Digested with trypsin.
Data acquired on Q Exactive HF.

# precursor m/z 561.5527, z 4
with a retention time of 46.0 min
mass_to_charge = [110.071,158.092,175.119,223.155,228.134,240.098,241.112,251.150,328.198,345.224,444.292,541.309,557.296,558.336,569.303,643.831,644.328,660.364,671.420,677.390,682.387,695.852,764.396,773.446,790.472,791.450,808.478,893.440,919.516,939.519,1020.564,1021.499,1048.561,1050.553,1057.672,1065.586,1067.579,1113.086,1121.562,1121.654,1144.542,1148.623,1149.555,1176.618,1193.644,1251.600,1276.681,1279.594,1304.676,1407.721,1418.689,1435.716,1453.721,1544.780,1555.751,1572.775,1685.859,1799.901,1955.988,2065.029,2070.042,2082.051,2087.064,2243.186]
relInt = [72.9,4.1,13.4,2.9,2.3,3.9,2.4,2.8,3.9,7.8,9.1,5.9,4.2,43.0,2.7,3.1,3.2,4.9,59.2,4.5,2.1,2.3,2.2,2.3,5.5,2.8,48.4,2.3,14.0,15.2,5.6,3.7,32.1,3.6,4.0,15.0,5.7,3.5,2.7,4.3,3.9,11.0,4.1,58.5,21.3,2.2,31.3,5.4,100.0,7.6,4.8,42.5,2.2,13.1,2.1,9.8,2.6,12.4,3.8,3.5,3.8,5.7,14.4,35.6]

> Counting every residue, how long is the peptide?
Residue count: 16.

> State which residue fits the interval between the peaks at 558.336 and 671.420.
gap=113.084; residue=leucine or isoleucine (L/I); residue mass=113.084

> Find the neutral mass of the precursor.
2242.182 Da, found by subtracting 1.00728 from the m/z and multiplying the difference by 4.

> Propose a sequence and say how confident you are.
{"(tmtpro)-RSELEEQQMHLNVGLR": 0.99}

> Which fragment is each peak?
{"b8+": 1304.676, "immonium H": 110.071, "y6+": 671.420, "b7+": 1176.618, "y7+": 808.478, "y5+": 558.336, "b9+": 1435.716, "parent+": 2243.186, "b6+": 1048.561, "a8+": 1276.681, "y8+": 939.519, "b5+": 919.516, "y1+": 175.119, "a10+": 1544.780, "b12+": 1799.901, "a7+": 1148.623, "b10+": 1572.775, "y4+": 444.292, "y3+": 345.224, "a9+": 1407.721, "y5-NH3+": 541.309, "y9+": 1067.579, "a6+": 1020.564, "b4+": 790.472, "b3-NH3+": 660.364, "b9-NH3+": 1418.689, "b3+": 677.390, "parent-NH3++++": 557.296, "y1-NH3+": 158.092, "y3-NH3+": 328.198, "b14+": 1955.988, "y9-NH3+": 1050.553, "b8-NH3++": 644.328, "b8-H2O++": 643.831, "internal HL-CO": 223.155, "y7-NH3+": 791.450, "internal HL": 251.150, "b11+": 1685.859, "internal LN": 228.134, "b4-NH3+": 773.446, "y12+": 1453.721, "b10-NH3+": 1555.751}

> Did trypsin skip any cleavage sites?
It contains 1, located after R1.